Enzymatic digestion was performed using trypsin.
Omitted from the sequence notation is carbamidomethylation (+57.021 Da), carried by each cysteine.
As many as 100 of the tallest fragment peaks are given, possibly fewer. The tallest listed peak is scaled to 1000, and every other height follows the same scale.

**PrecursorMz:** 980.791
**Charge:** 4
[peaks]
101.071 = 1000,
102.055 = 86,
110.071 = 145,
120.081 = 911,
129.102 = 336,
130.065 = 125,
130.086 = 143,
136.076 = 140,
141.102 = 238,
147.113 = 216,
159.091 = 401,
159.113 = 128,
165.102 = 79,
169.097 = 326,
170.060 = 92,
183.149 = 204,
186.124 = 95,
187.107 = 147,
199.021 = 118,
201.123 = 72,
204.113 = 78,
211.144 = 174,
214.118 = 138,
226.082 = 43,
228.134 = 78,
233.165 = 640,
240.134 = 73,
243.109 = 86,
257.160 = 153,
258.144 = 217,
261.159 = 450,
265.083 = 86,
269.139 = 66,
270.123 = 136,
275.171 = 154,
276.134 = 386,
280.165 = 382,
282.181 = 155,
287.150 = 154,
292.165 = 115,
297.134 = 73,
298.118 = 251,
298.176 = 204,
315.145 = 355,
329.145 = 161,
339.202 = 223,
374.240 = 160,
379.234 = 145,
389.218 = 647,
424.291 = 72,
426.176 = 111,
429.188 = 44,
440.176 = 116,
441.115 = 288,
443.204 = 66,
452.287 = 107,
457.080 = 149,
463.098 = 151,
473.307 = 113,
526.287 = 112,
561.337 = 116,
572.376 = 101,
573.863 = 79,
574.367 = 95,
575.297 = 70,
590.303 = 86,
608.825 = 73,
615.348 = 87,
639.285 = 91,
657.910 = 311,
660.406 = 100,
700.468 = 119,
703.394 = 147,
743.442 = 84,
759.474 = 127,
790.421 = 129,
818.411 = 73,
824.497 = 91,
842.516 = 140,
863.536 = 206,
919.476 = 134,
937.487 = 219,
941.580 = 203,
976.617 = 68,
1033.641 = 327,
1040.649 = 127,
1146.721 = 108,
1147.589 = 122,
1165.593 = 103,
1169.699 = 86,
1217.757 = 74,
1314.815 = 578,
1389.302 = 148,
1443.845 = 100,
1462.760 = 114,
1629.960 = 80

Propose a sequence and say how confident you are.
IFQWQNVDLPGGLHQLSFPLSVEPALGIYKVVVQK
Assignment confidence: firm
Other candidates: -

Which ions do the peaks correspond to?
101.071 [imm Q]; 102.055 [imm E]; 110.071 [imm H]; 120.081 [imm F]; 129.102 [y1-H2O]; 130.086 [y1-NH3]; 136.076 [imm Y]; 147.113 [y1]; 159.091 [imm W]; 228.134 [int(GGL)]; 233.165 [a2]; 257.160 [y2-H2O]; 258.144 [y2-NH3]; 261.159 [b2]; 275.171 [y2]; 280.165 [int(PLS-H2O)]; 282.181 [int(PAL)]; 298.176 [int(PLS)]; 329.145 [int(NVD)]; 339.202 [int(PALG)]; 374.240 [y3]; 389.218 [b3]; 429.188 [int(WQN)]; 443.204 [int(QWQ)]; 452.287 [int(PALGI)]; 473.307 [y4]; 526.287 [int(PLSVE)]; 572.376 [y5]; 573.863 [y10++]; 574.367 [y10++ 13C]; 575.297 [b4]; 590.303 [int(PGGLHQ)]; 615.348 [int(PALGIY)]; 657.910 [y12++]; 700.468 [y6]; 863.536 [y7]; 976.617 [y8]; 1033.641 [y9]; 1146.721 [y10]; 1217.757 [y11]; 1314.815 [y12]; 1443.845 [y13]; 1629.960 [y15]

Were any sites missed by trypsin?
Missed cleavages: 1; C-terminal to K30.

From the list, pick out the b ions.
b2, b3 and b4.

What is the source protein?
Alpha-1-macroglobulin (A1m, Q63041), residues 173 to 207 (other genes whose proteins hold it: 1).

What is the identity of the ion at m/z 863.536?
m/z 863.536 represents y7, namely the last 7 residues (YKVVVQK), charge 1+.